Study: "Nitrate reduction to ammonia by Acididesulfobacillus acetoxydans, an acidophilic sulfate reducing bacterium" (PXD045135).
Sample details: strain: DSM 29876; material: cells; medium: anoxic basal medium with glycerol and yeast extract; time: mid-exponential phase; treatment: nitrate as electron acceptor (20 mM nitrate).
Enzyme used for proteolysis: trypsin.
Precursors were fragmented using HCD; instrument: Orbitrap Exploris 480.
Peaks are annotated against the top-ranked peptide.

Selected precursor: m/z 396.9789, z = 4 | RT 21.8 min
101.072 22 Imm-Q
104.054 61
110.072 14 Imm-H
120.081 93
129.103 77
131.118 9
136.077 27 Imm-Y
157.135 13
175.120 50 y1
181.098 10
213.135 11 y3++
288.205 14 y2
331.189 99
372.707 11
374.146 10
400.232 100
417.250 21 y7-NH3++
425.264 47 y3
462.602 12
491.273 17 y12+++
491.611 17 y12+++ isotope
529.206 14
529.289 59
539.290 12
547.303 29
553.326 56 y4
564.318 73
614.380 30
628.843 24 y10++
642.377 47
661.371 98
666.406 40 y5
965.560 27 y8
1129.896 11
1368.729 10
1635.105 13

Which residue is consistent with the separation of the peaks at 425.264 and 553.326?
Peak-to-peak difference 128.062; matches glutamine (Q), residue mass 128.059.

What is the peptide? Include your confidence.
LSKYQDALLQHIR
Est. probability: 99%
Probably mixed in: RLMQIFPQR (3+), giving y3 400.232, b4 529.289, y4 547.303, b5 642.377